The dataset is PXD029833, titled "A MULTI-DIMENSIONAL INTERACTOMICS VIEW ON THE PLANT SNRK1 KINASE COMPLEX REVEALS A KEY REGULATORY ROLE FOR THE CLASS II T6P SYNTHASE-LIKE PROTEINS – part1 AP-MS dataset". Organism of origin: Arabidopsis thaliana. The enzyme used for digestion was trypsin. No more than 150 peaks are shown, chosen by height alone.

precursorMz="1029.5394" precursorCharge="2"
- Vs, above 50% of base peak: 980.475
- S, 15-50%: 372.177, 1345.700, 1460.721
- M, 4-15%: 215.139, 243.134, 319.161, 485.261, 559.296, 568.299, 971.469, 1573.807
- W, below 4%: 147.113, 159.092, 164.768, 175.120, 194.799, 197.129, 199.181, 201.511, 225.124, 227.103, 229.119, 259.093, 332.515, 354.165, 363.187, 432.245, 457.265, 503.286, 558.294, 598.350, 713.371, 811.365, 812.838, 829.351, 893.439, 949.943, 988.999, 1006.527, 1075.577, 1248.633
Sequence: IEELLDPELLDQFAIGDK
Estimated confidence: confident
Mods: none; Calculated mass: 2057.0569 Da; Explained intensity: 53%; Bonds covered: 11 of 17; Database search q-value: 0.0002; Residues whose order the peaks leave open: I1-E2, P7-L9, D11-F13, G16-D17
Labelled peaks:
y12: 1345.700
b3: 372.177
y13: 1460.721
b2: 243.134
b4: 485.261
y14: 1573.807
y3: 319.161
a2: 215.139
internal-PELLD: 568.299
y9: 1006.527
b6: 713.371
y4: 432.245
y5: 503.286
y8: 893.439
b5: 598.350
y1: 147.113
b3-H2O: 354.165
a4: 457.265
internal-EE: 259.093
internal-PE: 227.103
internal-LD: 229.119
b2-H2O: 225.124